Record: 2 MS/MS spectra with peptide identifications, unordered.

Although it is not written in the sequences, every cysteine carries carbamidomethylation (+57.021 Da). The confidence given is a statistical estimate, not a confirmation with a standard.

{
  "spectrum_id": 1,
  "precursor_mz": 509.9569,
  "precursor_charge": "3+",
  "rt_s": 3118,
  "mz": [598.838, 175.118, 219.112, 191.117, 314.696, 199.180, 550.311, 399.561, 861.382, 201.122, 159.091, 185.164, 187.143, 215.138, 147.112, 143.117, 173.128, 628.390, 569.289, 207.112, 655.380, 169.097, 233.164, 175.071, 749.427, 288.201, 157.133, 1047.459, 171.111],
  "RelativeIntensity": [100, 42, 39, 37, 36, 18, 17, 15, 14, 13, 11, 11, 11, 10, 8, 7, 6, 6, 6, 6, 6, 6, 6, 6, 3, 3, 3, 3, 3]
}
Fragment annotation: 175.118 = y_1 +R | 628.390 = y_5 | 314.696 = y_5 2+ | 550.311 = y_10 2+ | 598.838 = y_11 2+ +P | 399.561 = y_11 3+ | 655.380 = y_12 2+ +L | 219.112 = b_2 +AF | 191.117 = a_2 | 173.128 = internal SL-CO | 201.122 = internal SL | 569.289 = internal PGSLVD
Top candidate: AFLPGSLVDTRPVR
Reliability: fairly confident, 90%
Other candidates: nothing close
Error: -5.3 ppm; Stretches of unproven order: A1-F2, G5-D9, T10-V13

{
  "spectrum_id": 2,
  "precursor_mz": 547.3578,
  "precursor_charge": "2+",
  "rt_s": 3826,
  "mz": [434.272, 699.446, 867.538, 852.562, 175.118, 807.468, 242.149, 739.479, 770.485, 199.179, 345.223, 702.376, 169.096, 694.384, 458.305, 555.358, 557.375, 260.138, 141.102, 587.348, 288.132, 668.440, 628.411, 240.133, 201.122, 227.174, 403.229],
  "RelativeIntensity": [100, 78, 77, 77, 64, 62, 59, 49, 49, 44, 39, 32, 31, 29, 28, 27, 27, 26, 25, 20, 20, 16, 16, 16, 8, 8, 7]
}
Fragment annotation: 175.118 = y_1 +R | 555.358 = y_5 | 668.440 = y_6 +I | 739.479 = y_7 +A | 852.562 = y_8 +I | 242.149 = b_2 +LQ
Top candidate: LQIAILAVPR
Reliability: fairly confident, 95%
Other candidates: nothing close
Error: -0.8 ppm; Stretches of unproven order: L1-Q2, L6-P9

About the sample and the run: Proteolysis was carried out with trypsin. Tandem mass spectra were obtained on Q Exactive HF.